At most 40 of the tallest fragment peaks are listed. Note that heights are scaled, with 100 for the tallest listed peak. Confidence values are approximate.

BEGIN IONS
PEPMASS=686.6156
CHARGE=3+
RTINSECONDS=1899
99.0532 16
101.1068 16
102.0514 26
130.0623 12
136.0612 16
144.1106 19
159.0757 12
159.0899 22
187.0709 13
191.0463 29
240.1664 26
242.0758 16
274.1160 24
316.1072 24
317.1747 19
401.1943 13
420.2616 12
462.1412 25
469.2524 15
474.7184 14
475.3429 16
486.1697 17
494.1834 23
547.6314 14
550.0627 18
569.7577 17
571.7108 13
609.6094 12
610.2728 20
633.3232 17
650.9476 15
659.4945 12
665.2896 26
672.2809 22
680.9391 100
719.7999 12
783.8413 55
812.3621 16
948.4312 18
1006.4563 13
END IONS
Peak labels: nothing assigned
Proposed peptides: no reliable match
Measured neutral mass: 2056.825 Da

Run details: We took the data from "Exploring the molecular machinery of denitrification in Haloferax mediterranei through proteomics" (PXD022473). Taxonomy: Haloferax mediterranei ATCC 33500. Recorded for this sample: strain: R-4 (ATCC 33500); material: membrane fraction (detergent micelles); genotype: wild type; treatment: anaerobic with 50 mM nitrate (denitrifying); time: 6 days anaerobic incubation; medium: 20% salt water with 0.5% yeast extract; extract: Triton X-100 solubilised membrane proteins; method: reversed-phase peptide LC, positive ESI QTOF, Auto MS/MS. Enzymatic digestion was performed using trypsin. The spectra were recorded with CID fragmentation.